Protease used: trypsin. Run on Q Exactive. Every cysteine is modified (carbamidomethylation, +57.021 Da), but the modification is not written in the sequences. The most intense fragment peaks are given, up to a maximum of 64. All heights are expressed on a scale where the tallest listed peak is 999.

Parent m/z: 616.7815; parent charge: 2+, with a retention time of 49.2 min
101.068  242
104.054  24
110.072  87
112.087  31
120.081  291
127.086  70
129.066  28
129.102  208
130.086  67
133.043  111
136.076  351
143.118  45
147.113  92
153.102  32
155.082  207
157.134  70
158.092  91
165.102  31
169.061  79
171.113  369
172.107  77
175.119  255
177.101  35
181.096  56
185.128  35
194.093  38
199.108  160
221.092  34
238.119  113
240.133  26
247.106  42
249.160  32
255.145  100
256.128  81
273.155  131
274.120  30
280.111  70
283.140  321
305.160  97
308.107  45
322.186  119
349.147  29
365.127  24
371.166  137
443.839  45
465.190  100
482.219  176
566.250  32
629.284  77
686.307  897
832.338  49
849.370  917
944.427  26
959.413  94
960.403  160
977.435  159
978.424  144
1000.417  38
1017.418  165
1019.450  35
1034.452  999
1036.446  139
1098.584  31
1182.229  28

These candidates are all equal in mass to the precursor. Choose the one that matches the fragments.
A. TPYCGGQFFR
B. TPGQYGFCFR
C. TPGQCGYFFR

The answer is TPGQYGFCFR, option B.

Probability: 99%
Explained peaks: R-NH3 immonium at 112.09, F immonium at 120.08, int(PG-CO) at 127.09, C(cam) immonium at 133.04, Y immonium at 136.08, int(PG) at 155.08, y1-NH3 at 158.09, a2 at 171.11, y1 at 175.12, b2-H2O at 181.10, b2 at 199.11, int(YG) at 221.09, b3-H2O at 238.12, b3 at 256.13, int(FC-CO) at 280.11, int(PGQ) at 283.14, y2-NH3 at 305.16, int(FC) at 308.11, y2 at 322.19, int(GFC) at 365.13, y3-NH3 at 465.19, y3 at 482.22, y9^2+ at 566.25, y4 at 629.28, y5 at 686.31, y6-NH3 at 832.34, y6 at 849.37, y7-NH3 at 960.40, y7 at 977.44, y8-NH3 at 1017.42, y8 at 1034.45